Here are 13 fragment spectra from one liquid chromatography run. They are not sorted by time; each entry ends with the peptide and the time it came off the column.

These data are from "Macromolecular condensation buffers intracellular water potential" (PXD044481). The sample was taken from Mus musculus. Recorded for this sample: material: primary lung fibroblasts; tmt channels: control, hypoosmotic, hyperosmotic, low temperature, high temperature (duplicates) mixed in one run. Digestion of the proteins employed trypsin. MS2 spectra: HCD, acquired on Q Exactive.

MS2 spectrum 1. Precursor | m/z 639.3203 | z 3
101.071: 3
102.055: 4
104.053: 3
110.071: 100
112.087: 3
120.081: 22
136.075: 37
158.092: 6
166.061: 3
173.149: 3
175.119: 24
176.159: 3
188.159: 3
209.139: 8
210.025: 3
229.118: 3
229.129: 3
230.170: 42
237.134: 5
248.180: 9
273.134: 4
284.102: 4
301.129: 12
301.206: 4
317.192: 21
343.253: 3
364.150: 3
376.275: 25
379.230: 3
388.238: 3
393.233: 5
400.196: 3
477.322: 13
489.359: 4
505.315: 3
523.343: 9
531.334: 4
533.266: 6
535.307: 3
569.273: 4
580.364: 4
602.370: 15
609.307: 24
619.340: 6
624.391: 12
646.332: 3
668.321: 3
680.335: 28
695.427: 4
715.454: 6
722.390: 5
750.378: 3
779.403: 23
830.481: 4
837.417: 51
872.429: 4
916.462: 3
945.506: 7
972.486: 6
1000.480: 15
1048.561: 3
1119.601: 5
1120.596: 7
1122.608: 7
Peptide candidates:
* [TMT6plex]-YTDIDYHVFTDAAR | 0.99
Identified fragments: immonium H 110.071, immonium R-NH3 112.087, immonium F 120.081, immonium Y 136.075, y1-NH3 158.092, y1 175.119, int(HV-CO) 209.139, int(DI) 229.118, y2-NH3 229.129, intact tag 230.170, int(HV) 237.134, int(YH-CO) 273.134, int(YH) 301.129, y3 317.192, int(FTD) 364.150, b1 393.233, int(YHV) 400.196, y5 533.266, b7++ 569.273, b3 609.307, y6 680.335, b4 722.390, y7 779.403, b5 837.417, y8 916.462, a6 972.486, b6 1000.480
RT: 109.2 min

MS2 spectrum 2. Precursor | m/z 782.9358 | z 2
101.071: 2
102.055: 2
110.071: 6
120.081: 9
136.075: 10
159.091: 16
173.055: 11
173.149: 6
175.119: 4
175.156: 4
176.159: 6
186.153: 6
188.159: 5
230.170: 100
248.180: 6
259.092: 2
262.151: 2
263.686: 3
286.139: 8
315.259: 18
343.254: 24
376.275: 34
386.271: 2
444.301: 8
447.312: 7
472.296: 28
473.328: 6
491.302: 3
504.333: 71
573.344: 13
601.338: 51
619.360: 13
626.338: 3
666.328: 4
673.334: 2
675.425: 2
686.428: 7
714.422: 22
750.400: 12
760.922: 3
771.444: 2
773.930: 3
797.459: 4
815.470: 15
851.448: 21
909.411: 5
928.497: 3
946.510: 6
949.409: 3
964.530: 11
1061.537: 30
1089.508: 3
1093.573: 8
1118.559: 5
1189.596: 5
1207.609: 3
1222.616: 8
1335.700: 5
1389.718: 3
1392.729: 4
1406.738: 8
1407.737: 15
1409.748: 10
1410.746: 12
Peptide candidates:
* [TMT6plex]-LEEITMDGAK[TMT6plex] | 0.99
Identified fragments: immonium E 102.055, int(DG) 173.055, intact tag 230.170, int(EE) 259.092, a1 315.259, b1 343.254, y1 376.275, a2 444.301, y2 447.312, b2 472.296, y3 504.333, a3 573.344, b3 601.338, y4 619.360, a4 686.428, b4 714.422, y5 750.400, p-H2O++ 773.930, b5-H2O 797.459, b5 815.470, y6 851.448, b6-H2O 928.497, b6 946.510, y7 964.530, b7 1061.537, y8 1093.573, b8 1118.559, b9 1189.596, y9 1222.616
RT: 104.4 min

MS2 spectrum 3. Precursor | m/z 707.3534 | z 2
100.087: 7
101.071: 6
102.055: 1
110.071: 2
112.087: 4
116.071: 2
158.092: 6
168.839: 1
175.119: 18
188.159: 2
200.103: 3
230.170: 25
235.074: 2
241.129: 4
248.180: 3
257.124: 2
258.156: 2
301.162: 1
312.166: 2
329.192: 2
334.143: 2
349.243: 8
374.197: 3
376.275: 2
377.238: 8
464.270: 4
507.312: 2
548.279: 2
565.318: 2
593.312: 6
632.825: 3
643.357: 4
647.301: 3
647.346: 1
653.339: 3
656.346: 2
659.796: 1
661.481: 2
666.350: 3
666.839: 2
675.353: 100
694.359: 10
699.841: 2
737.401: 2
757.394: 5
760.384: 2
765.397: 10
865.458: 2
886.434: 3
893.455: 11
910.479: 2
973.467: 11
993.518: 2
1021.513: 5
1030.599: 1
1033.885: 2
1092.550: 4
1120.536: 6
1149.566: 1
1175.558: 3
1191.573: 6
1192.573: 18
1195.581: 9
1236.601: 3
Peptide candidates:
* [TMT6plex]-FSETAQQAM[Oxidation]R | 0.99
Identified fragments: immonium Q 101.071, immonium E 102.055, immonium R-NH3 112.087, y1-NH3 158.092, y1 175.119, intact tag 230.170, y2-CH4SO 258.156, y3-CH4SO 329.192, a1 349.243, b1 377.238, b2 464.270, a3 565.318, b3 593.312, y6-CH4SO 656.346, p-CH4SO++ 675.353, b4 694.359, a5 737.401, y7-CH4SO 757.394, b5 765.397, a6 865.458, y8-CH4SO 886.434, b6 893.455, y9-CH4SO 973.467, a7 993.518, b7 1021.513, b8 1092.550
RT: 49.4 min

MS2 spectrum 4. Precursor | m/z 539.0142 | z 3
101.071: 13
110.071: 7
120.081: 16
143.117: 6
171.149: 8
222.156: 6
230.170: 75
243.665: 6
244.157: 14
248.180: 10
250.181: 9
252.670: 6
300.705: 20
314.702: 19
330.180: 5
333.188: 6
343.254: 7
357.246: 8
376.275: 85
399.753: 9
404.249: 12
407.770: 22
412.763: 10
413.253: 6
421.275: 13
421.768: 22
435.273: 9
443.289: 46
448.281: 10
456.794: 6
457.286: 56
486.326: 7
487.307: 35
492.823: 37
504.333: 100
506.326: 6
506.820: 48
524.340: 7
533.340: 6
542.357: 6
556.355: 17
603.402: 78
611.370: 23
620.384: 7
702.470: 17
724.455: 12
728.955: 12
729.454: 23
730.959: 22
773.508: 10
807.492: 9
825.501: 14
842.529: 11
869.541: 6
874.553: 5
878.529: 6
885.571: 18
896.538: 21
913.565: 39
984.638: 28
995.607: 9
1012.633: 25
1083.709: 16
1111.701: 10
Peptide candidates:
* [TMT6plex]-IRELTAVVQK[TMT6plex] | 0.99
Identified fragments: immonium Q 101.071, intact tag 230.170, y2-NH3++ 244.157, b2++ 250.181, y2++ 252.670, b3++ 314.702, b1 343.254, y1 376.275, b5-H2O++ 412.763, b5-NH3++ 413.253, b5++ 421.768, b6-H2O++ 448.281, b6++ 457.286, y2-H2O 486.326, y2-NH3 487.307, y2 504.333, b7++ 506.820, p-NH3+++ 533.340, b8++ 556.355, y3 603.402, b3-NH3 611.370, b9++ 620.384, y4 702.470, b4-NH3 724.455, y5 773.508, b5-NH3 825.501, b5 842.529, y6 874.553, a6 885.571, b6-NH3 896.538, b6 913.565, a7 984.638, b7-NH3 995.607, b7 1012.633, a8 1083.709, b8 1111.701
RT: 104.6 min

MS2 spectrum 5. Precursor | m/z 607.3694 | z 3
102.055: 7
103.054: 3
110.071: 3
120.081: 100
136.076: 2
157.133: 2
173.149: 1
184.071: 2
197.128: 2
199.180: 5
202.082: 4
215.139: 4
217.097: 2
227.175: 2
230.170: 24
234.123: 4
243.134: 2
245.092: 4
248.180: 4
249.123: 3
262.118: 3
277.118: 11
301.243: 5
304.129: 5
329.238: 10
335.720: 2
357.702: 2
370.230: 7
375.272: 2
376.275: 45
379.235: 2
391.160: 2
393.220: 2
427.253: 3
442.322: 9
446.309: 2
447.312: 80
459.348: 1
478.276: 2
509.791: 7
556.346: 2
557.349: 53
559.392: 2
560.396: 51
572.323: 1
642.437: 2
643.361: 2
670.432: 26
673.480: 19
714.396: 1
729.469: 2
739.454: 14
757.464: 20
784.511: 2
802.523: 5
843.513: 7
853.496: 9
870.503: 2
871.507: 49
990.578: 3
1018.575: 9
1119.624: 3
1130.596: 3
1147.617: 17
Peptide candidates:
* [TMT6plex]-VLDLSNFEILAK[TMT6plex] | 0.99
Identified fragments: immonium E 102.055, immonium F 120.081, int(SN-H2O) 184.071, int(IL-CO) 199.180, int(SN) 202.082, int(EI-CO) 215.139, int(IL) 227.175, intact tag 230.170, int(NF-CO) 234.123, int(EI) 243.134, int(FE-CO) 249.123, int(NF) 262.118, int(FE) 277.118, a1 301.243, b1 329.238, y1 376.275, int(NFE) 391.160, int(EILA) 427.253, b2 442.322, y2 447.312, b3 557.349, y3 560.396, a4 642.437, b4 670.432, y4 673.480, a5 729.469, b5-H2O 739.454, b5 757.464, y5-H2O 784.511, y5 802.523, a6 843.513, b6-H2O 853.496, b6 871.507, a7 990.578, b7 1018.575, a8 1119.624, b8-NH3 1130.596, b8 1147.617
RT: 146.1 min

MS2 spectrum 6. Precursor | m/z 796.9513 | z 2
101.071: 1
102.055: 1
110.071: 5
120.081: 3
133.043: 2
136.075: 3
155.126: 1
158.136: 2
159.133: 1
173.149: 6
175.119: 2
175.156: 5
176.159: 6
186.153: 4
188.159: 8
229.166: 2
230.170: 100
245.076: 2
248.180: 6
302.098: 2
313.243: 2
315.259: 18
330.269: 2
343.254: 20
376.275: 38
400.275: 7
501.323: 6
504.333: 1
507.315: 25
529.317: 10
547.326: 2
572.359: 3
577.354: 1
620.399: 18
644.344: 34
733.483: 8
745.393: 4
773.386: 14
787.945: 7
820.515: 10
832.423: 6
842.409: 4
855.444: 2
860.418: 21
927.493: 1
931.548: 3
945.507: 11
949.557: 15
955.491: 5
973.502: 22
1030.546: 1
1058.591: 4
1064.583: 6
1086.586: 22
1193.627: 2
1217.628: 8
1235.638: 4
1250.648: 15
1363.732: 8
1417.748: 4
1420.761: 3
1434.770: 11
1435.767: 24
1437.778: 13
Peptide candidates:
* [TMT6plex]-LGEDESLLMK[TMT6plex] | 0.99
Identified fragments: immonium E 102.055, intact tag 230.170, int(ED) 245.076, int(GED) 302.098, a1 315.259, b1 343.254, y1 376.275, b2 400.275, a3 501.323, y2 507.315, b3 529.317, y3 620.399, b4 644.344, y4 733.483, a5 745.393, b5 773.386, p-H2O++ 787.945, y5 820.515, a6 832.423, b6-H2O 842.409, b6 860.418, y6-H2O 931.548, a7 945.507, y6 949.557, b7-H2O 955.491, b7 973.502, a8 1058.591, y7 1064.583, b8 1086.586, y8 1193.627, b9 1217.628, y9 1250.648
RT: 119.9 min

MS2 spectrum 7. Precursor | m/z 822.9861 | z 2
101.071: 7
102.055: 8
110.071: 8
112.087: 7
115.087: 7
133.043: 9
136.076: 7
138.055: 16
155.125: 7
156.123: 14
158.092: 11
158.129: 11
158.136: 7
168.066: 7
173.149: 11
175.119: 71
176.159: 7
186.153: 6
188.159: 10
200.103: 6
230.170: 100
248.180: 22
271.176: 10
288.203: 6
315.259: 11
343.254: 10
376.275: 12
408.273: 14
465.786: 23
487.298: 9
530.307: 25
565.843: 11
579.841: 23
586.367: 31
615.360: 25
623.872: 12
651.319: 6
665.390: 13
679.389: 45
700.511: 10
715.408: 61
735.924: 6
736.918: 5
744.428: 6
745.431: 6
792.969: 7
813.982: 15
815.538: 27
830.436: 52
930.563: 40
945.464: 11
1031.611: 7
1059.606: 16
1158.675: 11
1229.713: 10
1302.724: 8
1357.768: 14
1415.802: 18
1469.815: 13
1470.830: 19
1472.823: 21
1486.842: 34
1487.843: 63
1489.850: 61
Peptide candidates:
* [TMT6plex]-LK[TMT6plex]DDEVAQLR | 0.99
Identified fragments: immonium Q 101.071, immonium E 102.055, immonium R-NH3 112.087, y1-NH3 158.092, y1 175.119, int(AQ) 200.103, intact tag 230.170, y2-NH3 271.176, y2 288.203, a1 315.259, b1 343.254, y4 487.298, b5++ 530.307, b6++ 579.841, y5 586.367, b7++ 615.360, b8++ 679.389, b2 700.511, y6 715.408, b9++ 735.924, p-H2O++ 813.982, b3 815.538, y7 830.436, b4 930.563, y8 945.464, a5 1031.611, b5 1059.606, b6 1158.675, b7 1229.713, y9 1302.724, b8 1357.768
RT: 80.2 min

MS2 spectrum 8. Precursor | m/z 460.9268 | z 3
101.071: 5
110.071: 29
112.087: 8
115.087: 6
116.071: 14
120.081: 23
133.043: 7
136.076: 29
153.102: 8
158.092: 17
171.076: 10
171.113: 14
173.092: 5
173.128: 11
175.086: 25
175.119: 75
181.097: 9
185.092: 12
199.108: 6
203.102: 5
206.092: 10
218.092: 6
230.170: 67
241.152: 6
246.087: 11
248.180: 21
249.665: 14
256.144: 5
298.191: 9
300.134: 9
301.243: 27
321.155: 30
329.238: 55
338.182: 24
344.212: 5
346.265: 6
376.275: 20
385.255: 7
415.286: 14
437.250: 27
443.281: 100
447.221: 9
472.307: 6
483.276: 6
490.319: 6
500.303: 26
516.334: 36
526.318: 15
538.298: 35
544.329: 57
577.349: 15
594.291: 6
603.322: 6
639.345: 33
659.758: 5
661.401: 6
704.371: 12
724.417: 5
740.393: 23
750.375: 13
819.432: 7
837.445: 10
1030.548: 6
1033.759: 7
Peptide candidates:
* [TMT6plex]-VNTPTTTVYR | 0.99
Identified fragments: immonium R-NH3 112.087, immonium Y 136.076, y1-NH3 158.092, int(TP-CO) 171.113, y1 175.119, int(TP-H2O) 181.097, int(TT-H2O) 185.092, int(TP) 199.108, int(TT) 203.102, intact tag 230.170, a1 301.243, y2-NH3 321.155, b1 329.238, y2 338.182, a2 415.286, y3 437.250, b2 443.281, a3 516.334, b3-H2O 526.318, y4 538.298, b3 544.329, y5 639.345, b5-H2O 724.417, y6 740.393, y7-H2O 819.432, y7 837.445
RT: 61.4 min

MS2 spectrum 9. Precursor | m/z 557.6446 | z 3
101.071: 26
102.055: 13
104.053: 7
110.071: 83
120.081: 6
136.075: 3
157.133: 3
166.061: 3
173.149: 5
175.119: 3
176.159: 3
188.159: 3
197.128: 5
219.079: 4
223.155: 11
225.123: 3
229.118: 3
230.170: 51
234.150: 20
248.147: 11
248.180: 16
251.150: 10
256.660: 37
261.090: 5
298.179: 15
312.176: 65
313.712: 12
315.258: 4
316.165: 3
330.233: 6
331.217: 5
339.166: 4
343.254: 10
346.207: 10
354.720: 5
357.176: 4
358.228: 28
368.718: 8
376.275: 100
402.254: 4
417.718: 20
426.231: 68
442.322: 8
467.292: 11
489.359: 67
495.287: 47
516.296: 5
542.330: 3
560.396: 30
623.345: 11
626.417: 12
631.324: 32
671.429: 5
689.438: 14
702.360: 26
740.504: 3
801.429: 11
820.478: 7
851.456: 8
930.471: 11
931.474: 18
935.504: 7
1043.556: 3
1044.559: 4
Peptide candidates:
* [TMT6plex]-QHQLDMEALK[TMT6plex] | 0.90
Identified fragments: immonium Q 101.071, immonium E 102.055, immonium M 104.053, immonium H 110.071, int(LD) 229.118, intact tag 230.170, b2++ 248.147, int(ME) 261.090, b3++ 312.176, a1 330.233, int(QLD) 357.176, b1 358.228, b4++ 368.718, y1 376.275, b5-NH3++ 417.718, b5++ 426.231, a2 467.292, y2 489.359, b2 495.287, y3 560.396, b3 623.345, y4-H2O 671.429, y4 689.438, y5 820.478, b5 851.456, y6 935.504
Probably co-isolated: [TMT6plex]-TANDAVELHIK[TMT6plex], charge 3, m/z 556.99; its peaks: b2 402.254, b3 516.296, y3 626.417, b4 631.324, b5 702.360, b6 801.429, b7 930.471, b8 1043.556
RT: 83.9 min

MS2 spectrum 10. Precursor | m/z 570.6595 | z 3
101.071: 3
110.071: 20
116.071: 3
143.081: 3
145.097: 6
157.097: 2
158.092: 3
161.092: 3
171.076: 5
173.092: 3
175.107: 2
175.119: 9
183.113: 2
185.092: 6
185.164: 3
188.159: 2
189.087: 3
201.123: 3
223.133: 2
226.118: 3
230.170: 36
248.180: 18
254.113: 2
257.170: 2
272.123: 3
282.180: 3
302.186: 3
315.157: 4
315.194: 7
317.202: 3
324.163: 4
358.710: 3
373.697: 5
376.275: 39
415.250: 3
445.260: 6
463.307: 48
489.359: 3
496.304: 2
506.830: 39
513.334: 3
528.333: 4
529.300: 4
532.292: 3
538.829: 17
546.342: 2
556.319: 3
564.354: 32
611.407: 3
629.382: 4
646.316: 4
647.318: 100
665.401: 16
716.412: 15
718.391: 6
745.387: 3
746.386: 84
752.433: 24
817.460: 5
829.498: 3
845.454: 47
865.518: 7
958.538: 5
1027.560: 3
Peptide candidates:
* [TMT6plex]-SQSDVVLSTTSK[TMT6plex] | 0.99
Identified fragments: immonium Q 101.071, int(ST-CO) 161.092, int(ST-H2O) 171.076, int(LS-H2O) 183.113, int(ST) 189.087, int(LS) 201.123, intact tag 230.170, b1 317.202, y1 376.275, b2 445.260, y2 463.307, b3 532.292, y3-H2O 546.342, y3 564.354, b4 647.318, y4 665.401, a5 718.391, b5 746.386, y5 752.433, a6 817.460, b6 845.454, y6 865.518, b7 958.538, b8-H2O 1027.560
RT: 73.5 min

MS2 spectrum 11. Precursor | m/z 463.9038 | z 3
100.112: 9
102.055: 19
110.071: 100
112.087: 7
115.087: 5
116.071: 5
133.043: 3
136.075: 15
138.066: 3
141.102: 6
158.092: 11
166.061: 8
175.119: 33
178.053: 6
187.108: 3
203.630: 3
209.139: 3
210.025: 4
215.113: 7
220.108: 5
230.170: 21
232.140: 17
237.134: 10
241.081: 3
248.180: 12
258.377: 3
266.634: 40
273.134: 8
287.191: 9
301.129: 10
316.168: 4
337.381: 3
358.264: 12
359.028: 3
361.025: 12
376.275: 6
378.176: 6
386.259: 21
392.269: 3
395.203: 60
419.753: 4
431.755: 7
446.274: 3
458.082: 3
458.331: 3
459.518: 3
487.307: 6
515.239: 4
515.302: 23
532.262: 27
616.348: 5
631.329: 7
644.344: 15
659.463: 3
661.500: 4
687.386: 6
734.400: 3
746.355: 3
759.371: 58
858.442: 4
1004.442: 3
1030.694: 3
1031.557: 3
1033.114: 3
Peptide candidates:
* [TMT6plex]-GVEEDVHYGR | 0.99
Identified fragments: immonium E 102.055, immonium H 110.071, immonium R-NH3 112.087, immonium Y 136.075, y1-NH3 158.092, y1 175.119, int(VH-CO) 209.139, y2-NH3 215.113, intact tag 230.170, y2 232.140, int(VH) 237.134, y4++ 266.634, int(HY-CO) 273.134, b1 287.191, int(HY) 301.129, y5++ 316.168, a2 358.264, y3-NH3 378.176, b2 386.259, y3 395.203, a3 487.307, y4-NH3 515.239, b3 515.302, y4 532.262, a4 616.348, y5 631.329, b4 644.344, y6 746.355, b5 759.371, b6 858.442, y8 1004.442
RT: 49.3 min

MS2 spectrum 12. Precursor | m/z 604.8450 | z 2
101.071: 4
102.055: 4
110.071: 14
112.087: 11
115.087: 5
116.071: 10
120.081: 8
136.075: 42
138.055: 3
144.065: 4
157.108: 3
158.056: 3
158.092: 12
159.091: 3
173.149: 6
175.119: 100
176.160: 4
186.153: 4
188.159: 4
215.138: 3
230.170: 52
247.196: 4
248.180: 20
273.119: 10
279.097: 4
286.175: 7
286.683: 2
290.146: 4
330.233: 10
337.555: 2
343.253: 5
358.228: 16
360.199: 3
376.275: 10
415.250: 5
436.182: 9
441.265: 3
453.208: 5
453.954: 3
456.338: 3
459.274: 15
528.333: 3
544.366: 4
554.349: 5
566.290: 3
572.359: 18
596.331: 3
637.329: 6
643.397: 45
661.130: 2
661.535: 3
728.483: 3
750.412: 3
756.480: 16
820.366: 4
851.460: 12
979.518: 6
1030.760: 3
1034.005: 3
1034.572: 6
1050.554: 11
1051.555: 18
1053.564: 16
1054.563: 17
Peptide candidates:
* [TMT6plex]-QTLAIYDR | 0.99
Identified fragments: immonium Q 101.071, immonium R-NH3 112.087, immonium Y 136.075, y1-H2O 157.108, y1-NH3 158.092, y1 175.119, int(TL) 215.138, intact tag 230.170, y2-NH3 273.119, int(YD) 279.097, int(TLA) 286.175, y2 290.146, a1 330.233, b1 358.228, y3-NH3 436.182, b2-H2O 441.265, y3 453.208, b2 459.274, a3 544.366, b3-H2O 554.349, y4 566.290, b3 572.359, p-NH3++ 596.331, y5 637.329, b4 643.397, a5 728.483, y6 750.412, b5 756.480, y7 851.460, b7 1034.572
RT: 74.5 min

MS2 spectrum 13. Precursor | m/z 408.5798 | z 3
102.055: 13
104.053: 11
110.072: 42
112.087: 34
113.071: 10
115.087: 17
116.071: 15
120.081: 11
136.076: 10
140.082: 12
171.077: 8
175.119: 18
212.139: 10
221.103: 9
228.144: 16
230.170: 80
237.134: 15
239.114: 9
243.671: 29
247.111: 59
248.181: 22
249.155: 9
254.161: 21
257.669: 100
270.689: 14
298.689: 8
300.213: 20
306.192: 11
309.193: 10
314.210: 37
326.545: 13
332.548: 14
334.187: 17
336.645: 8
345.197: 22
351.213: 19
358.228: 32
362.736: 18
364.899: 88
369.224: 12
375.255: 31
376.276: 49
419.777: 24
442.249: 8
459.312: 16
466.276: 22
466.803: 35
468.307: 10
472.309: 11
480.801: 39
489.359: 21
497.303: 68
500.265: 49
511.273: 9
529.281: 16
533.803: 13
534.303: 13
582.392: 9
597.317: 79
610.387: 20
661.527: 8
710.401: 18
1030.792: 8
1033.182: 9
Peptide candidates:
* [TMT6plex]-QRLPPRPM | 0.99
Identified fragments: immonium M 104.053, immonium R-NH3 112.087, intact tag 230.170, y2 247.111, b2-NH3++ 249.155, b2++ 257.669, b3++ 314.210, int(PPR) 351.213, b1 358.228, b4++ 362.736, b6-NH3++ 480.801, b2-NH3 497.303, y4 500.265, y5 597.317, b3-NH3 610.387, y6 710.401
RT: 52.4 min